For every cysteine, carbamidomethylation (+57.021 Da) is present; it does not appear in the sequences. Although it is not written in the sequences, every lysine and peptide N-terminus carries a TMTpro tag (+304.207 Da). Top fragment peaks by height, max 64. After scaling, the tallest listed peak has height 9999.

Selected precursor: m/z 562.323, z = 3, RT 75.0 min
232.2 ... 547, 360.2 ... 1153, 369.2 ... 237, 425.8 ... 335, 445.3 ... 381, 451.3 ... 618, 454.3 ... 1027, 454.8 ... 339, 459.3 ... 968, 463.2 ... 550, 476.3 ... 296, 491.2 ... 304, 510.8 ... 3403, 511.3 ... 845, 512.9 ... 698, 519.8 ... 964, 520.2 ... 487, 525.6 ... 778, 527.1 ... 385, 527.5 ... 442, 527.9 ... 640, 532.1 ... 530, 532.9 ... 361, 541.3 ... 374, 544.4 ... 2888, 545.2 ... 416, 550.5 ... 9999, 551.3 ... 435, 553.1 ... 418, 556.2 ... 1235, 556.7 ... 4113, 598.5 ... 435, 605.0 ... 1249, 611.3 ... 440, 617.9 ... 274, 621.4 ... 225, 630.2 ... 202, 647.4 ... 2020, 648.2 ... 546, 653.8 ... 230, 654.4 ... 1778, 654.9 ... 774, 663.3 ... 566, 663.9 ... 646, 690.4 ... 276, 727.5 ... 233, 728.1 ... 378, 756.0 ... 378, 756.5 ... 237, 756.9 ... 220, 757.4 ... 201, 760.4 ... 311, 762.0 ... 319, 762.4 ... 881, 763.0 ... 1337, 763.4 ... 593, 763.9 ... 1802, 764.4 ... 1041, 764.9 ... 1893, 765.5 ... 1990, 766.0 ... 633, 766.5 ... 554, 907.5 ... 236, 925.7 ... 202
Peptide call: VVFSSTLSTVQGR
Estimated probability: 90%
Mods: only the fixed ones | Molecular formula: C68[13C]7H126N18[15N]2O23 | Calculated mass: 1683.9480 Da | Protein: Dihydrofolate reductase (KY5_7558, A0A291QM35) | Residues: 85-97 | Organism: Streptomyces formicae | Observed mass: 1683.947 Da | Order not shown by the fragments: V1-T6, S8-T9, G12-R13
Labelled peaks: 232.2 y2, 360.2 y3, 459.3 y4, 647.4 y6, 760.4 y7, 925.7 b6, 519.8 b7^2, 454.3 b6-H2O^2, 510.8 b7-H2O^2, 605.0 b9-H2O^2, 654.4 b10-H2O^2, 556.7 prec-H2O^3, 648.2 y6 iso1

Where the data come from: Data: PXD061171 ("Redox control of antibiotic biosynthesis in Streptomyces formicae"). Sampled organism(s): Streptomyces formicae. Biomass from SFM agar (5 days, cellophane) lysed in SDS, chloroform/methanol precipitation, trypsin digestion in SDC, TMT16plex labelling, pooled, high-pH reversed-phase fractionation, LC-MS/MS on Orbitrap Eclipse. Sample details: material: whole-cell biomass; medium: SFM agar; time: 5 days growth. The digest was prepared with trypsin. Spectra from Orbitrap Eclipse, fragmentation method CID. Fragment masses are of low resolution, good to about 0.5 m/z.